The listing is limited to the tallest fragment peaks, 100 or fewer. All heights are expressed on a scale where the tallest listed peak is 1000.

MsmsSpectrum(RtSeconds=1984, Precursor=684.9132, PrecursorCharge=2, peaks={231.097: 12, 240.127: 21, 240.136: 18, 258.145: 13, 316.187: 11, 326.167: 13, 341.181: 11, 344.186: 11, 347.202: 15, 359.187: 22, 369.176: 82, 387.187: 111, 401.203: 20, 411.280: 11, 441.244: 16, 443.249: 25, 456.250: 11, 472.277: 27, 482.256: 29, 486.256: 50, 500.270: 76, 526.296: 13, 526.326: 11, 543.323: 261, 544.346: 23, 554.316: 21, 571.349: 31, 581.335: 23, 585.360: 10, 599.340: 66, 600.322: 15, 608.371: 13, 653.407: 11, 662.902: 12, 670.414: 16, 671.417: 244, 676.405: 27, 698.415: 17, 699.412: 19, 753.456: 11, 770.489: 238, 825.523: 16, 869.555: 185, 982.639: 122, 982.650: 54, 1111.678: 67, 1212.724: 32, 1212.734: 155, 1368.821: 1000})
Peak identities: 231.097 [TE internal], 240.136 [b3-H2O], 258.145 [b3], 347.202 [y3], 369.176 [b4-H2O], 387.187 [b4], 443.249 [VTEI internal], 472.277 [a5], 482.256 [b5-H2O], 500.270 [b5], 526.296 [y5-NH3], 543.323 [y5], 581.335 [b6-H2O], 599.340 [b6], 653.407 [y6-H2O], 670.414 [a7], 671.417 [y6], 676.405 [precursor-NH3++], 698.415 [b7], 753.456 [y7-NH3], 770.489 [y7], 869.555 [y8], 982.639 [y9], 1111.678 [y10], 1212.734 [y11], 1368.821 [precursor]
Likeliest peptide: GVTEIVVKPVTAR - confident
Elemental formula: C61H109N17O18 | Calculated monoisotopic mass: 1367.8136 Da | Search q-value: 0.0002 | Source protein: Single domain receiver protein CleC (cleC, A0A0H3CBT5) | Protein's organism: Caulobacter vibrioides | Neutral mass: 1367.812 Da | Order taken from the database: G1-V2, P9-V10, T11-R13

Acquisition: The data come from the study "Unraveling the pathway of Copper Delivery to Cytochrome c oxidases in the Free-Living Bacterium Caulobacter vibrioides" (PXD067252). In terms of species, the sample is from Caulobacter vibrioides NA1000. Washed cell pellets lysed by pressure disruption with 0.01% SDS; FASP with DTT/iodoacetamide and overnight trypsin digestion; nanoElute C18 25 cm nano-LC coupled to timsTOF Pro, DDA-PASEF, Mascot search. Conditions of this sample: strain: NA1000; material: whole cells. enzyme=trypsin. Recorded on timsTOF Pro.